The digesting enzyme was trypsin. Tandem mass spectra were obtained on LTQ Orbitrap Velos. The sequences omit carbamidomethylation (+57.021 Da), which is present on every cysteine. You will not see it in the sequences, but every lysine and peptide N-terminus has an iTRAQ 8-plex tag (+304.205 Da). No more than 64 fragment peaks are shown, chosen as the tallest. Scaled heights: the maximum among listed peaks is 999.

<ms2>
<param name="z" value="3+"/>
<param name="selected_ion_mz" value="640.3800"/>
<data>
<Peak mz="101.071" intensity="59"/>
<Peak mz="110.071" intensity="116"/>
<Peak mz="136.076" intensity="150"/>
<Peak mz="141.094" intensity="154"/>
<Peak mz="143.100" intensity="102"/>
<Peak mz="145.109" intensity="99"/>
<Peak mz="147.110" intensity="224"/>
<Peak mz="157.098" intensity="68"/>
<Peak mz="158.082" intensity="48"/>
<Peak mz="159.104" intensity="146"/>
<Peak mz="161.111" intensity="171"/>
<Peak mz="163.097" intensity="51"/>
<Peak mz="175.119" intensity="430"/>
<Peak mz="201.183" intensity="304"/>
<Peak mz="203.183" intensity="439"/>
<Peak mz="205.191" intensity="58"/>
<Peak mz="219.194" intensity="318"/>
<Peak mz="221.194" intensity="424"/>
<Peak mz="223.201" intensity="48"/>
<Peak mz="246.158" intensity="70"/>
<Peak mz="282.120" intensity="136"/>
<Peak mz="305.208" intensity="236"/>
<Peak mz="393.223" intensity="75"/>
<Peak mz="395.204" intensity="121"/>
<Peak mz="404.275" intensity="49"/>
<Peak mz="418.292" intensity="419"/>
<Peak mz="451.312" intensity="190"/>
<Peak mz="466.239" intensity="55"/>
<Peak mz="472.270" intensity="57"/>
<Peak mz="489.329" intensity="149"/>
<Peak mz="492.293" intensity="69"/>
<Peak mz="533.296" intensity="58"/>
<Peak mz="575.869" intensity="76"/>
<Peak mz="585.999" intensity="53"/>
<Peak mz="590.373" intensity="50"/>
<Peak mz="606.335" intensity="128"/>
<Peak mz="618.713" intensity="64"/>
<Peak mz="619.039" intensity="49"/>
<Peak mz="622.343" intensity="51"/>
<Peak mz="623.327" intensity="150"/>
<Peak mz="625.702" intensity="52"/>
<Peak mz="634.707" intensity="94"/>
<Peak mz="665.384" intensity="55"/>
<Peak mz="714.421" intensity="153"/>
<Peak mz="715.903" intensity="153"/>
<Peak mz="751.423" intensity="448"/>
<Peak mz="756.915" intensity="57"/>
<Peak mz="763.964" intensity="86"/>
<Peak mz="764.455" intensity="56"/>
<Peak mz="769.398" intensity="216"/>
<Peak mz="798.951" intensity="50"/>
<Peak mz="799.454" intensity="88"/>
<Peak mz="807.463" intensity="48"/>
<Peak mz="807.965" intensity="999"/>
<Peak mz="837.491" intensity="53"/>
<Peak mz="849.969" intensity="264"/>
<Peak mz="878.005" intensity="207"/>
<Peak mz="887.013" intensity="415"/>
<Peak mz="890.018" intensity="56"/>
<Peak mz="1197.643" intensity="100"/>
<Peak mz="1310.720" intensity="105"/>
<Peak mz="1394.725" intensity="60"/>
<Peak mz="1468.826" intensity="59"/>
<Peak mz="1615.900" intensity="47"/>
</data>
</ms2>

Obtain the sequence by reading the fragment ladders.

At charge 3+, a precursor m/z of 640.3800 gives a neutral mass of 1918.118 Da.

We read the y series from the C-terminus, starting from water plus a proton (19.018):
y1 175.119: +156.101 = R
y2 246.158: +71.039 = A
y3 393.223: +147.065 = F
y4 492.293: +99.070 = V
y5 606.335: +114.042 = N
y6 769.398: +163.063 = Y
How far from the last y ion to MH+? 1149.73 = a gap, not read here

Here is the b series, read from the N-terminus and starting from a proton (1.007):
b1 418.292: +417.285 = L/I with the terminal +304.21
b2 489.329: +71.037 = A
b3 590.373: +101.044 = T

Between the cleavages of b 590.373 and y 769.398, by the precursor mass: 560.36 = a gap, perhaps K(+304.21) + Q

Combined: LAT{560.36}YNVFAR. These steps give only the mass of each gap. Each L may be isoleucine.

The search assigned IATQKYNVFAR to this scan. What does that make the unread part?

560.36 = QK(itraq8) (calculated 560.359)
The whole peptide comes to 1918.125 Da, against 1918.118 measured.

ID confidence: high
Ion assignments: y1 at 175.119 | y2 at 246.158 | y3 at 393.223 | y4 at 492.293 | y5 at 606.335 | y6 at 769.398 | y8++ at 665.384 | y9++ at 715.903 | y10++ at 751.423 | b1 at 418.292 | b2 at 489.329 | b3 at 590.373 | b5++ at 575.869 | b7++ at 714.421 | b8++ at 763.964 | b9++ at 837.491 | precursor-NH3+++ at 634.707 | imm. Q at 101.071 | imm. Y at 136.076